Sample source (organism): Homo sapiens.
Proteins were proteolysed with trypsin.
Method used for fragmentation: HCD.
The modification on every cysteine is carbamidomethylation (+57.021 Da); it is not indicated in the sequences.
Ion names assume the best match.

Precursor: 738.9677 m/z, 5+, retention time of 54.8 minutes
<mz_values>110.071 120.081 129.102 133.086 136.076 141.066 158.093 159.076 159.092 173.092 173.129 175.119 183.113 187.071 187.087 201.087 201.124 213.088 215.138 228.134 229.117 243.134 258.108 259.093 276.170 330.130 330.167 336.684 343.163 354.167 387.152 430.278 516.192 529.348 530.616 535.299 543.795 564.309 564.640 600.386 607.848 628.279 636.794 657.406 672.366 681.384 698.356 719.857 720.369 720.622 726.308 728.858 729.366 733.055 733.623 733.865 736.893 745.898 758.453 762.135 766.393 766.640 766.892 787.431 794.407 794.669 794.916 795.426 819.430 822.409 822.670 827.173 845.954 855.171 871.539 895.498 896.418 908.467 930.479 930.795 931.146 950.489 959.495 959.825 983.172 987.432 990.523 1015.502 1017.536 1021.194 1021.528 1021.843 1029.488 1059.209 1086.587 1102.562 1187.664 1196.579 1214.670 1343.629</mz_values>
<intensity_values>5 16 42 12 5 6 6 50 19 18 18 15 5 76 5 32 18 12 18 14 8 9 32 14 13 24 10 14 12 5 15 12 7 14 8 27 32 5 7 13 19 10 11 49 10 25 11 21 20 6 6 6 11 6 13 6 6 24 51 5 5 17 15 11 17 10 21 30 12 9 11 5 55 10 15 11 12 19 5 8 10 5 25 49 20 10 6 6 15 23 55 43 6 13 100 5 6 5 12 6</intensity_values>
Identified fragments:
175.119	y1 +R
535.299	y5
672.366	y6 +H
336.684	y6++
819.430	y7 +F
1086.587	y10 +PGL
543.795	y10++
1214.670	y11 +K
607.848	y11++
681.384	y12++ +F
745.898	y13++ +E
795.426	y14++ +V
530.616	y14+++
845.954	y15++ +T
564.309	y15+++
895.498	y16++ +V
1017.536	y18++ +DE
930.479	y24+++
959.495	y25+++ +S
983.172	y26+++ +A
1021.194	y27+++ +N
187.071	b2 +DA
258.108	b3 +A
387.152	b4 +E
516.192	b5 +E
158.093	y1-NH3
736.893	y13-H2O++
726.308	b7-NH3
159.076	a2
173.092	internal AE-CO
173.129	internal VT-CO
183.113	internal VT-H2O
201.087	internal AE
201.124	internal VT
215.138	internal EL-CO
228.134	internal LN
229.117	internal EV
243.134	internal EL
259.093	internal EE
276.170	internal FK
330.130	internal AEE
330.167	internal EVT
628.279	internal PQTWD
110.071	imm H
120.081	imm F
159.092	imm W
564.640	y15+++ M+1
959.825	y25+++ M+1
1021.528	y27+++ M+1
Top candidate: DAAEELNASSRPQTWDEVTVEFKPGLFHGVGFR as its M+1 isotope
Certainty: fairly confident
Mods: none | Chemical formula: C165H245N45O52 | Backbone bonds with an ion: 20 of 32 | Protein match: G-protein coupled receptor-associated sorting protein 2 (GPRASP2, Q96D09) | Location: 477-509 | Measured neutral mass: 3689.802 Da (M+1 peak) | Residues the ladder does not order: D1-A2, S10-W15, D16-E17, P24-L26, G29-F32